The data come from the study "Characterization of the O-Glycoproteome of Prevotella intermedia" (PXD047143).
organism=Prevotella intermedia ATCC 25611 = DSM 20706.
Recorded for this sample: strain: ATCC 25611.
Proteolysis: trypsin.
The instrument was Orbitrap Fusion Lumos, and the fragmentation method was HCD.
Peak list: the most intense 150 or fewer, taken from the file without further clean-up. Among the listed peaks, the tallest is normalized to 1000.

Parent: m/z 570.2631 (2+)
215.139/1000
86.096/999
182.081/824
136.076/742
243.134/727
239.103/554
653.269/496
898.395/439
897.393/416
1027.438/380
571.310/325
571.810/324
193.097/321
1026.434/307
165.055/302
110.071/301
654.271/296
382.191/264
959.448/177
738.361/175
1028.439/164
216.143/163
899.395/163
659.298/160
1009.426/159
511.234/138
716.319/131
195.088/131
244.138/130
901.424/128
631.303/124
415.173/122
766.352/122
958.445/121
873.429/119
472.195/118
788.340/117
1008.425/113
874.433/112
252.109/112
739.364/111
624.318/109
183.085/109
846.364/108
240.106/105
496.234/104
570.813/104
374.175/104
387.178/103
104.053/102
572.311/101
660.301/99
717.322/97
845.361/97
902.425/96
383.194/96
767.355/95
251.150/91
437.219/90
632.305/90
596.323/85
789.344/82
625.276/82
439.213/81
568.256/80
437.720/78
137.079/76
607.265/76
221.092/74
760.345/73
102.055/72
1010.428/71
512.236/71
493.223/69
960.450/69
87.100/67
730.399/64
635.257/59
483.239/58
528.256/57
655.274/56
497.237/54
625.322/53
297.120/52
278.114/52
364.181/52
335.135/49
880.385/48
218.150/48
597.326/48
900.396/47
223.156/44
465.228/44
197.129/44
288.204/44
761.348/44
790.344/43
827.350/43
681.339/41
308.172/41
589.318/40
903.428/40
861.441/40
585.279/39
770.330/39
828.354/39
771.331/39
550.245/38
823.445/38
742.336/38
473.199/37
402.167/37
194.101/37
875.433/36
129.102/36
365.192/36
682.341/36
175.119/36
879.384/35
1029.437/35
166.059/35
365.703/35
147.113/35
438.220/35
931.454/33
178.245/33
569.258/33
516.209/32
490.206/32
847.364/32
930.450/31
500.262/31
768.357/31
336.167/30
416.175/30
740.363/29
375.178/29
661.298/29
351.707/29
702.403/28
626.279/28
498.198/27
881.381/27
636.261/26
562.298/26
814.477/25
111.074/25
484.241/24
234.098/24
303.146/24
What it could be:
  IEMLHGGYGY (prob. 0.99)
Elemental formula: C52H74N12O15S
Calculated mass: 1138.5117 Da
Intensity explained: 68%
Bond coverage: 9 of 9
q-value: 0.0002
Observed mass: 1138.512 Da
Termini: one end was not made by the enzyme
Order not shown by the fragments: none
Fragment matches: Imm-L/I (86.096), Imm-L/I iso1 (87.100), Imm-E (102.055), Imm-M (104.053), Imm-H (110.071), Imm-H iso1 (111.074), Imm-Y (136.076), Imm-Y iso1 (137.079), y1 (182.081), y1 iso1 (183.085), internal-HG (195.088), a2 (215.139), a2 iso1 (216.143), y2-H2O (221.092), internal-LH-CO (223.156), y2 (239.103), y2 iso1 (240.106), b2 (243.134), b2 iso1 (244.138), internal-LH (251.150), internal-HGG (252.109), internal-GGY (278.114), internal-LHG (308.172), internal-GGYG (335.135), internal-LHGG (365.192), b3 (374.175), b3 iso1 (375.178), internal-MLH (382.191), internal-MLH iso1 (383.194), y3 (402.167), internal-HGGY (415.173), internal-HGGY iso1 (416.175), internal-MLHG (439.213), internal-EMLH (511.234), internal-EMLH iso1 (512.236), y5 (516.209), a5 (596.323), a5 iso1 (597.326), b5 (624.318), b5 iso1 (625.322), y6 (653.269), y6 iso1 (654.271), y6 iso2 (655.274), b6 (681.339), b6 iso1 (682.341), b7 (738.361), b7 iso1 (739.364), b7 iso2 (740.363), y7 (766.352), y7 iso1 (767.355), y7 iso2 (768.357), a8 (873.429), a8 iso1 (874.433), a8 iso2 (875.433), y8 (897.393), y8 iso1 (898.395), y8 iso2 (899.395), y8 iso3 (900.396), b8 (901.424), b8 iso1 (902.425), b8 iso2 (903.428), a9 (930.450), a9 iso1 (931.454), b9 (958.445), y9-H2O (1008.425), y9 (1026.434), y9 iso1 (1027.438), y9 iso2 (1028.439), y9 iso3 (1029.437)